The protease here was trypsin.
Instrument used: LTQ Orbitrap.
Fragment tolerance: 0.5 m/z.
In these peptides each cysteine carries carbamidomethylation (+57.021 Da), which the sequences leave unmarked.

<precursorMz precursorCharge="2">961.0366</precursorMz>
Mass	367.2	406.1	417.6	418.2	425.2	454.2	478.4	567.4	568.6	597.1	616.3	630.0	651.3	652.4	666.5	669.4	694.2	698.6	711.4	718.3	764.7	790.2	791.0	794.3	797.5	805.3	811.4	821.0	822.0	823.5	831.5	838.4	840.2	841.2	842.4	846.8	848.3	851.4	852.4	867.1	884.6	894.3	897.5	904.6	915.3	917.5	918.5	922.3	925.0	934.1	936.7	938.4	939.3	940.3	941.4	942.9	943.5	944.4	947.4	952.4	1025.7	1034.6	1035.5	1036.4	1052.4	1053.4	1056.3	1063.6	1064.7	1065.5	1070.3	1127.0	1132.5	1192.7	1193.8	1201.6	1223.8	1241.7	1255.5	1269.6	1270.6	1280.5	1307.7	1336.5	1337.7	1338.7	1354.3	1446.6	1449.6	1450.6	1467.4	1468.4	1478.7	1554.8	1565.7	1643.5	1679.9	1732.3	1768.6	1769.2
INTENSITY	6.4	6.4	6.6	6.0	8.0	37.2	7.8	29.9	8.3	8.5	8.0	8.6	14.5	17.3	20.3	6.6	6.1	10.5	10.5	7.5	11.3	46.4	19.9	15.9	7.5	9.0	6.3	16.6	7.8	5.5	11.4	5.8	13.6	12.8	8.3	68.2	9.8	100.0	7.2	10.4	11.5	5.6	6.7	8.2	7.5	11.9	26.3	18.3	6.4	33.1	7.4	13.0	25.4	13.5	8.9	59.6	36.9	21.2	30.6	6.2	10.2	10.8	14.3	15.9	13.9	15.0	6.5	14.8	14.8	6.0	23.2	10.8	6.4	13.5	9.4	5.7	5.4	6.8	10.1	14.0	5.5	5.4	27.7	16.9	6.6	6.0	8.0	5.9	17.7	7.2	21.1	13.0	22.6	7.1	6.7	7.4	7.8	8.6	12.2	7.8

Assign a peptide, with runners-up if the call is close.
EVLTGNDEVIGQVLSTLK(+6) - near certain, 99%

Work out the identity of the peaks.
- y8, 851.4
- y16^2, 846.8
- y15^2, 790.2
- y4, 454.2
- y5, 567.4
- y12, 1307.7
- b9-H2O, 939.3
- b10, 1070.3
- y14, 1478.7
- y6, 666.5
- b14-H2O, 1449.6
- b13-H2O, 1336.5
- y7, 794.3
- b10-NH3, 1053.4
- y10, 1063.6
- b10-H2O, 1052.4
- b8-H2O, 840.2
- y11, 1192.7
- y13^2 or b7-H2O, 711.4
- b12, 1255.5
- y11+i, 1193.8
- b6-NH3 or y11^2, 597.1
- b4-H2O, 425.2
- y8+i, 852.4
- b15, 1554.8
- y3, 367.2

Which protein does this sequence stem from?
V-type proton ATPase subunit S1 (Atp6ap1, Q9R1Q9), residues 188 to 205.

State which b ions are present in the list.
b10, b12 and b15.

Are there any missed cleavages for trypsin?
None were missed.

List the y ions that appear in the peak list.
y3, y4, y5, y6, y7, y8, y10, y11, y12, y14, y15 and y16.